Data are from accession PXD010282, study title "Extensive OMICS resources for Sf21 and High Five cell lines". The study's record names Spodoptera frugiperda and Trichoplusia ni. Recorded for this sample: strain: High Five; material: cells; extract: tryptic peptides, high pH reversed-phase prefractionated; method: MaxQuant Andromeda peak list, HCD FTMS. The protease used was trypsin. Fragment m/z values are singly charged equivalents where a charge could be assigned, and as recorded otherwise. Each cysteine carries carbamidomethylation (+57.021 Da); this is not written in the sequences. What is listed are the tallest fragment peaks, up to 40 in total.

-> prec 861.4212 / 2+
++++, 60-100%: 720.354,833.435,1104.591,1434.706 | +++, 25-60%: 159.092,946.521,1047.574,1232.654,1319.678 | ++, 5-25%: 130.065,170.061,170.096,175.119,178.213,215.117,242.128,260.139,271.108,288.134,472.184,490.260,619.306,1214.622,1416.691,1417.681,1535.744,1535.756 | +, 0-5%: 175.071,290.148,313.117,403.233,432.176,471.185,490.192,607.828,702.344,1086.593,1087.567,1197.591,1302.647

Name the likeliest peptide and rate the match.
WTN(deam)SQGTLLTESLDR
How sure: 99%
Other candidates: nothing close

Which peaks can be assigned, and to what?
159.092 imm. W; 175.119 y1; 260.139 a2; 288.134 b2; 290.148 y2; 403.233 y3; 432.176 internal-TN(deam)SQ; 472.184 b4-H2O; 490.192 b4; 490.260 y4; 607.828 y11-H2O++; 619.306 y5; 702.344 y6-H2O; 720.354 y6; 833.435 y7; 946.521 y8; 1047.574 y9; 1087.567 y10-NH3; 1104.591 y10; 1232.654 y11; 1302.647 y12-NH3; 1319.678 y12; 1416.691 y13-H2O; 1417.681 y13-NH3; 1434.706 y13; 1535.756 y14

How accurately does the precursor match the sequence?
The error is +0.6 ppm, given a calculated m/z of 861.4207.

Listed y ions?
y1, y2, y3, y4, y5, y6, y7, y8, y9, y10, y11, y12, y13 and y14.